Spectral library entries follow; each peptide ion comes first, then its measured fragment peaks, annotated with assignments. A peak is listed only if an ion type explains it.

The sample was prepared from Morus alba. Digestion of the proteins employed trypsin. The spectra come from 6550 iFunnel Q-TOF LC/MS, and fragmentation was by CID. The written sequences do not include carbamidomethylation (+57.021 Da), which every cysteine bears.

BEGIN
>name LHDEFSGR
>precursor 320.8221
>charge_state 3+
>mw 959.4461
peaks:
60.044(256) <imm S>
86.095(215) <imm L/I>
120.079(999) <imm F>
160.092(54) <y3(2+)>
175.116(99) <y1>
232.138(240) <y2>
233.142(274) <b2-H2O>
233.627(117) <y4(2+)>
251.148(75) <b2>
253.093(105) <internal-HD>
314.817(159) <parent-H2O(3+)>
319.172(516) <y3>
348.168(63) <b3-H2O>
366.181(53) <b3>
415.180(60) <y7-H2O(2+)>
495.219(323) <b4>
642.281(51) <b5>
END
Confidence: very strong